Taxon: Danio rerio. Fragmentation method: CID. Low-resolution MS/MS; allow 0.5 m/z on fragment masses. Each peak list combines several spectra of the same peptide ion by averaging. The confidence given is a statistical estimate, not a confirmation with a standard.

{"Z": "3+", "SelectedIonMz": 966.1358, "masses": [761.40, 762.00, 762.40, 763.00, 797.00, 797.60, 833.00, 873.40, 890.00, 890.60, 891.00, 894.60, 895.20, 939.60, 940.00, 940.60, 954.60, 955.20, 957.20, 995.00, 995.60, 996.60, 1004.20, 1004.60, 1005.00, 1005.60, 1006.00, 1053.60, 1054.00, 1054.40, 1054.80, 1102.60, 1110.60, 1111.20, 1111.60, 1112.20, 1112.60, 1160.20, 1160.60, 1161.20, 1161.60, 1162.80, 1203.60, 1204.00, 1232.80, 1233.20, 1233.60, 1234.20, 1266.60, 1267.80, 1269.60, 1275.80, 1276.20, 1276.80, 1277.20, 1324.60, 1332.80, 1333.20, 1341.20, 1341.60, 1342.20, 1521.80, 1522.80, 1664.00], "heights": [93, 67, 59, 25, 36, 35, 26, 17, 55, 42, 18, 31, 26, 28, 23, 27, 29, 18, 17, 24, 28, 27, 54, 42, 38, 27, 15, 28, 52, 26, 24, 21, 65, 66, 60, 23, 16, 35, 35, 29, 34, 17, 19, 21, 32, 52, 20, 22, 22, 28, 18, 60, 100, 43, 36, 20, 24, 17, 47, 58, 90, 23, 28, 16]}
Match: SQMSGSVNVEVDAAPQVDLNHVMAEIR
Probability correct: 90%
Modified residues: none
Formula: C120H198N36O43S2
Calculated monoisotopic mass: 2895.3855 Da
Marked peaks:
y13(2+): 761.40
y20(2+): 1110.60
y24(2+): 1275.80
y25(2+): 1341.60
y16(2+) or b9: 890.00
y18(2+): 1004.20
b12: 1233.20
y19(2+): 1054.00
y14(2+): 797.00
y21(2+): 1160.20
y17(2+): 939.60
y24-H2O(2+): 1266.60
y22(2+): 1204.00
b19-H2O(2+): 955.20